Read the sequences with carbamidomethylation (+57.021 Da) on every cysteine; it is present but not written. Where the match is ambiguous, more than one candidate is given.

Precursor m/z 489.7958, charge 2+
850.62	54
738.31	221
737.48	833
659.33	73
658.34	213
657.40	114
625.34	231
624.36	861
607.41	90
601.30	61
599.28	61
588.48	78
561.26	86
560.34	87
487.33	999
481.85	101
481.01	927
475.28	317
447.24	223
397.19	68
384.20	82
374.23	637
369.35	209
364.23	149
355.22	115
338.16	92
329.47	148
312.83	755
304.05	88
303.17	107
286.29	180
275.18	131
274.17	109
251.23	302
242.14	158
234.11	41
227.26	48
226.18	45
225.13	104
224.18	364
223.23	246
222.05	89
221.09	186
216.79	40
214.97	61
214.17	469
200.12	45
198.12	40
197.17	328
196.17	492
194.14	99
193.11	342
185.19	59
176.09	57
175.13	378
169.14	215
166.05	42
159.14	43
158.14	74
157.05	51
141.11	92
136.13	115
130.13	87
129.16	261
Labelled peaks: 175.13 -> y1+ +R | 303.17 -> y2+ +Q | 374.23 -> y3+ +A | 487.33 -> y4+ +L | 624.36 -> y5+ +H | 312.83 -> y5++ | 737.48 -> y6+ +L | 369.35 -> y6++ | 850.62 -> y7+ +L | 242.14 -> b2+ +QL | 355.22 -> b3+ +L | 157.05 -> y1-H2O+ | 158.14 -> y1-NH3+ | 224.18 -> b2-H2O+ | 338.16 -> b3-NH3+ | 475.28 -> b4-NH3+ | 588.48 -> b5-NH3+ | 658.34 -> b6-H2O+ | 214.17 -> a2+ | 481.01 -> precursor-H2O++ | 625.34 -> y5+ iso1 | 738.31 -> y6+ iso1
Peptide call: QLLHLAQR
Confidence: firm, 99%
Not ruled out: nothing close
Modified residues: none; Chemical formula: C43H75N15O11; Monoisotopic mass: 977.5770 Da; Mass error: -0.0 ppm; Matched intensity: 60%; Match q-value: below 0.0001; From protein: CRP-like cAMP-activated global transcriptional regulator (MSMEG_0539, A0QPW2); Organism: Mycolicibacterium smegmatis; Neutral mass: 977.577 Da

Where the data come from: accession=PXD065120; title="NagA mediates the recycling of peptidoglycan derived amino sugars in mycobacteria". Material from Mycolicibacterium smegmatis was analysed. Recorded for this sample: material: whole cells; medium: Middlebrook 7H9; time: mid-exponential phase (OD600 0.8); genotype: wild type. For digestion, trypsin was used. Tandem mass spectra were obtained on Orbitrap Fusion. Fragment masses are of low resolution, good to about 0.5 m/z.